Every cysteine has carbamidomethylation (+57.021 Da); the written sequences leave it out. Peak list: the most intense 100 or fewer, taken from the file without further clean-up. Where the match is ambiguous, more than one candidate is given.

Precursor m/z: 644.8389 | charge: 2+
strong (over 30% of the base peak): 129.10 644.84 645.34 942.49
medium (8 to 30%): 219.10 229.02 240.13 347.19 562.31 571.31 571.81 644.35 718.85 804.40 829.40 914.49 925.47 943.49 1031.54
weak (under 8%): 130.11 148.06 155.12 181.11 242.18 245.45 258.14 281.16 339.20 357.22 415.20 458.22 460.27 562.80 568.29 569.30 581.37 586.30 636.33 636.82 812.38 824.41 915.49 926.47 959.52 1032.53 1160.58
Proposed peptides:
* KEVQTNELKAE	99%
Mods: none
Molecular formula: C54H93N15O21
Theoretical neutral mass: 1287.6670 Da
Precursor mass error: -2.9 ppm
Bond coverage: 8 of 10
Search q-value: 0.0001
Measured neutral mass: 1287.663 Da
Order not shown by the fragments: T5-E7
Labelled peaks: y1+ +E 148.06, y2+ +A 219.10, y3+ +K 347.19, y4+ +L 460.27, y7+ +TNE 804.40, y9+ +VQ 1031.54, y10+ +E 1160.58, b2+ +KE 258.14, b3+ +V 357.22, b7+ 829.40, b7++ 415.20, b8+ +L 942.49, b10++ +KA 571.31, y8-NH3++ 458.22, b2-H2O+ 240.13, b3-H2O+ 339.20, b7-NH3+ 812.38, b10-H2O++ 562.31, a8+ 914.49, prec-NH3++ 636.33, prec++ 644.84, LK internal 242.18, b10-H2O++ iso1 562.80, b10++ iso1 571.81, prec-NH3++ iso1 636.82, prec++ iso1 645.34, a8+ iso1 915.49, b8+ iso1 943.49

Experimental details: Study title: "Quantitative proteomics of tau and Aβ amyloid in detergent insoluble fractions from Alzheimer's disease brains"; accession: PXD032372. The sample originates from Homo sapiens. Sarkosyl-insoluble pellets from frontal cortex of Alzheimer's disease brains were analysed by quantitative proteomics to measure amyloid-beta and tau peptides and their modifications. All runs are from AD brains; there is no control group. Conditions of this sample: material: frontal cortex; clinical group: Alzheimer's disease. Peptides were produced with Lys-N as the protease. Spectra from Orbitrap Eclipse, fragmentation method HCD.